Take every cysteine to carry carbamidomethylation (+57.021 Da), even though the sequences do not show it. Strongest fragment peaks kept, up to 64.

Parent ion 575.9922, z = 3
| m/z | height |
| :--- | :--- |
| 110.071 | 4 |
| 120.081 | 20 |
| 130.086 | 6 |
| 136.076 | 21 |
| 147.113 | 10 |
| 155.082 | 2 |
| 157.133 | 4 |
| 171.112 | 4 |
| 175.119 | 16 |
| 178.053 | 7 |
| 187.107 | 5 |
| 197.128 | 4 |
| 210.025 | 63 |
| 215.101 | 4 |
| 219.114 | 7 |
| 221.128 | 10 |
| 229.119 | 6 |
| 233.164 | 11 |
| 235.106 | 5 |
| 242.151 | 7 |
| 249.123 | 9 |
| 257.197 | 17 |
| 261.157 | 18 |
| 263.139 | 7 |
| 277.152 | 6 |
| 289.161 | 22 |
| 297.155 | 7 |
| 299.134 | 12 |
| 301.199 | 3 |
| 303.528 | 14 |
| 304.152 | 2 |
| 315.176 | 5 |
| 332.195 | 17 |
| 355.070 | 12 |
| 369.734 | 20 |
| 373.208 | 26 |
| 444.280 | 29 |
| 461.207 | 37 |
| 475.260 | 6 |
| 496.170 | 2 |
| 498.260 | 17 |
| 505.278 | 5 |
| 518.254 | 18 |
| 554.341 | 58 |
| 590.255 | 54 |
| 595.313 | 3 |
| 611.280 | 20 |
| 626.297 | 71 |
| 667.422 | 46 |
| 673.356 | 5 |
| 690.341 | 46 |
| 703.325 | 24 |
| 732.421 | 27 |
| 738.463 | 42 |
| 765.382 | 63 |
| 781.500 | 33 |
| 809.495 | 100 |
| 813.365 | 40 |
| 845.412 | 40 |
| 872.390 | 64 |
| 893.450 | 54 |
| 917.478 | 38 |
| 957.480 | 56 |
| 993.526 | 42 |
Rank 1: RLAAAALAAVQTAAADGGK, probability 0.90
Mods: none
Elemental formula: C73H128N24O24
Matched intensity: 31%
Bonds covered: 8 of 18
Taxon: Chlamydomonas reinhardtii
Stretches of unproven order: R1-A6, V10-Q11, T12-A13, A14-D16
Assignments: {"809.495": "b_9", "554.341": "b_6", "667.422": "b_7", "690.341": "y_8", "738.463": "b_8", "917.478": "y_10", "781.500": "a_9", "369.734": "b_8^2+", "518.254": "y_6", "261.157": "y_3", "147.113": "y_1", "242.151": "AAV internal", "130.086": "y_1-NH3", "187.107": "y_2-NH3"}

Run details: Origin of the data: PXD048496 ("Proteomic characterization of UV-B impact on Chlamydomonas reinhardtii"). The sample was taken from Chlamydomonas reinhardtii. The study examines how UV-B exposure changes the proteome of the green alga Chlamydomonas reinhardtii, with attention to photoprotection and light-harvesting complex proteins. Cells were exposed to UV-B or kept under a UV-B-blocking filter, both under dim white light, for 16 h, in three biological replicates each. Conditions of this sample: material: cells, membrane-enriched pellet; treatment: control (UV-B blocked); time: 16 h; medium: High Salt Medium. Enzyme: trypsin. Note that the instrument was Q Exactive HF.